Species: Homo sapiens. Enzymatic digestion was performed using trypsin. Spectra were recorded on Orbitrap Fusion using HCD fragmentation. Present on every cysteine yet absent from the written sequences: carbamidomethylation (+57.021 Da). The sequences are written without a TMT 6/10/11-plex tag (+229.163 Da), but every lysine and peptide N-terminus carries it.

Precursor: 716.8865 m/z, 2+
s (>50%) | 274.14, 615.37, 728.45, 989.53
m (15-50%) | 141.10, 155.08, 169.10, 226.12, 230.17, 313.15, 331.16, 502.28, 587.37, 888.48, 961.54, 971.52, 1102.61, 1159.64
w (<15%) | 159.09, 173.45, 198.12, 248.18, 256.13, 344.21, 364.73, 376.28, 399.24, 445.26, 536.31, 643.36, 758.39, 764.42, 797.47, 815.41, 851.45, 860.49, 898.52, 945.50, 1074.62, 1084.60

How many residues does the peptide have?
12 residues long.

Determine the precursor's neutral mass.
M = (m/z − 1.00728) × 2 = 1431.758 Da.

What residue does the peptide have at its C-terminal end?
S = serine.

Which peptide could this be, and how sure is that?
NTGIICTIGPAS
Probability: 99%

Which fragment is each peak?
141.10	internal PA-CO
155.08	internal GP
169.10	internal PA
226.12	internal GPA
230.17	cleaved tag
256.13	y3-H2O
274.14	y3
313.15	y4-H2O
331.16	y4
344.21	b1
445.26	b2
502.28	b3
587.37	a4
615.37	b4
728.45	b5
860.49	a6
888.48	b6
961.54	a7
971.52	b7-H2O
989.53	b7
1074.62	a8
1084.60	b8-H2O
1102.61	b8
1159.64	b9

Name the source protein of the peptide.
Pyruvate kinase PKM (PKM, P14618), residues 44 to 55.

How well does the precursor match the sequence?
Against the calculated m/z of 716.8870, the error is -0.7 ppm.

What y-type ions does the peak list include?
y3 and y4.